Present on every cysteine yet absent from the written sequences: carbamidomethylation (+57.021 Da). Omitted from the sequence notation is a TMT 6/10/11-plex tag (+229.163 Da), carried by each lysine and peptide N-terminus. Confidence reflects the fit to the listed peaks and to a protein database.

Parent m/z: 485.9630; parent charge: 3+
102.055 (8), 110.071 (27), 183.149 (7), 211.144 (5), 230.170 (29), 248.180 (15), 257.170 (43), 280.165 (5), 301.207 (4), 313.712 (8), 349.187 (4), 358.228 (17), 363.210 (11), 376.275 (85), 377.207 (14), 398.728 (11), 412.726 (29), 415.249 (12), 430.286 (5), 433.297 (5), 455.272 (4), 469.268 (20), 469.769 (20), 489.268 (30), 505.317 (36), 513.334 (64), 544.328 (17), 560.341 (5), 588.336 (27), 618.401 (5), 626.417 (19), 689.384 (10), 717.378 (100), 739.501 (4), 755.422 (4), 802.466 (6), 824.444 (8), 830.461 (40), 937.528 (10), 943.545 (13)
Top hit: QMVEILHK
Reliability: 99%
Modified residues: only the fixed ones
Intensity explained: 68%
Bond coverage: 7 of 7
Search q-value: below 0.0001
Species: Felis catus
Peaks accounted for: 717.378 = b4, 376.275 = y1, 513.334 = y2, 257.170 = y2^2, 830.461 = b5, 489.268 = b2, 230.170 = intact tag, 110.071 = H immonium, 588.336 = b3, 626.417 = y3, 358.228 = b1, 943.545 = b6, 689.384 = a4, 313.712 = y3^2, 102.055 = E immonium, 802.466 = a5, 560.341 = a3, 739.501 = y4

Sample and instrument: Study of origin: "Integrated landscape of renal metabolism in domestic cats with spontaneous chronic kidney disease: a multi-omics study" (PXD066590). organism=Felis catus. The digest was prepared with trypsin. For these measurements the instrument was Orbitrap Fusion Lumos.